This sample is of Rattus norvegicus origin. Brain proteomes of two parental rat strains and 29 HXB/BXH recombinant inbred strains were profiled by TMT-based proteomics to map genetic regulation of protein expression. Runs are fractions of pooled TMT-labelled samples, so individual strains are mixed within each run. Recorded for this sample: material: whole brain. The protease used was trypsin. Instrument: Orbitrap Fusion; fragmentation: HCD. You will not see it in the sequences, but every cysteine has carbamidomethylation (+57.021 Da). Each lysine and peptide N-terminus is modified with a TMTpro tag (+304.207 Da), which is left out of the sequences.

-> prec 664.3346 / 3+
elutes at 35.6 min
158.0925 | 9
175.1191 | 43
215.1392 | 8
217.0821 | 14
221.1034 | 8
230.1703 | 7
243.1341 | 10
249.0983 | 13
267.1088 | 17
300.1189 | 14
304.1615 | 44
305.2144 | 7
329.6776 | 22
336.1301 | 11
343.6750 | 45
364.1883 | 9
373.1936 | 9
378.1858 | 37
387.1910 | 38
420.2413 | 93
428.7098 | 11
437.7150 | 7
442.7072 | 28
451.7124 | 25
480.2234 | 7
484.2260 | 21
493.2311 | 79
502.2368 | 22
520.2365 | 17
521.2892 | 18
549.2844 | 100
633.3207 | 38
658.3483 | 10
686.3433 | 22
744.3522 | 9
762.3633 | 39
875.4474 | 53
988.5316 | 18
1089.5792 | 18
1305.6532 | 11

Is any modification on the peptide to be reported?
None.

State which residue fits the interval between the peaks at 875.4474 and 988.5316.
A difference of 113.0842 is observed; it matches leucine or isoleucine (L/I), residue mass 113.0841.

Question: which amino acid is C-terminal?
The residue is arginine (R).

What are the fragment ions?
175.1191 y1, 304.1615 y2, 520.2365 y4, 633.3207 y5, 762.3633 y6, 875.4474 y7, 988.5316 y8, 1089.5792 y9, 1305.6532 y11, 420.2413 b1, 549.2844 b2, 686.3433 b3, 343.6750 b3(2+), 387.1910 b4(2+), 451.7124 b5(2+), 502.2368 b6(2+), 158.0925 y1-NH3, 744.3522 y6-H2O, 378.1858 b4-H2O(2+), 442.7072 b5-H2O(2+), 493.2311 b6-H2O(2+), 521.2892 a2, 658.3483 a3, 215.1392 internal TI, 217.0821 internal SE, 243.1341 internal IE, 249.0983 internal EH-H2O, 267.1088 internal EH, 305.2144 whole tag

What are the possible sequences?
DEHSETIIELSEER
Estimated probability: 0.99
Not ruled out: none

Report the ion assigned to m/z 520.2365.
The peak at m/z 520.2365 comes from y4, that is, the last 4 residues (SEER), charge 1+.

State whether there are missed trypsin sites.
None.